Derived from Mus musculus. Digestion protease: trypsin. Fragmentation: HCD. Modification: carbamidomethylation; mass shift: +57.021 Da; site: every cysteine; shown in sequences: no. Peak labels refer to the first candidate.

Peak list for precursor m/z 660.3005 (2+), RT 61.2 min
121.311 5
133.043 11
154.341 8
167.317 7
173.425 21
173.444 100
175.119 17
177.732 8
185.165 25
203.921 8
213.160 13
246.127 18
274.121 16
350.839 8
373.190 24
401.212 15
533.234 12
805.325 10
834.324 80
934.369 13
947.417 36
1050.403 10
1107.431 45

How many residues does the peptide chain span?
The peptide is 11 residues long.

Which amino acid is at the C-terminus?
Arginine, symbol R.

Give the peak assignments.
175.119 -> y1 +R, 533.234 -> y4 +DQD, 834.324 -> y7 +GED, 947.417 -> y8 +L, 1107.431 -> y9 +C, 213.160 -> b2 +IV, 373.190 -> b3 +C, 185.165 -> a2, 246.127 -> internal-CL-CO, 274.121 -> internal-CL, 133.043 -> C(cam) immonium

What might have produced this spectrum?
IVCLGEDDQDR
Probability: 0.99

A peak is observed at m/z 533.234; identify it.
The signal at m/z 533.234 corresponds to y4, namely the last 4 residues (DQDR), charge 1+.